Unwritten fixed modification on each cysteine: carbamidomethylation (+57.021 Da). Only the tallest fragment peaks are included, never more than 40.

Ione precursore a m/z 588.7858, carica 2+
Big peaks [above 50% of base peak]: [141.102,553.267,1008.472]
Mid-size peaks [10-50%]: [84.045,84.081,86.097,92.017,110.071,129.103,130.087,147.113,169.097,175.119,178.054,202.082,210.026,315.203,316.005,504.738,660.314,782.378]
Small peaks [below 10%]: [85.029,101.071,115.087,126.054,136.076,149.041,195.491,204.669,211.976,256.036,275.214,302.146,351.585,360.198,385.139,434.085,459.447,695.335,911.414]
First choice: APPESSNTAFR [99%]
Mods: none
Chemical formula: C50H77N15O18
Error: -0.0 ppm
Share of listed intensity explained: 50%
Backbone bonds with an ion: 6 of 10
Neutral mass: 1175.557 Da
Order not shown by the fragments: S6-F10
Peaks accounted for:
ion	m/z
y(1)	175.119
y(6)	695.335
y(7)	782.378
y(8)	911.414
y(9)	1008.472
y(9)^2	504.738
y(10)^2	553.267
b(2)	169.097
a(2)	141.102
internal-SN	202.082
Imm-E-H2O	84.045

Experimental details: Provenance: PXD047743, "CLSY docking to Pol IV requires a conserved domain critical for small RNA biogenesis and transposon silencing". In terms of species, the sample is from Arabidopsis thaliana. Sample conditions: material: flowers, immunoprecipitated. The proteins underwent trypsin digestion. MS/MS acquired on Q Exactive.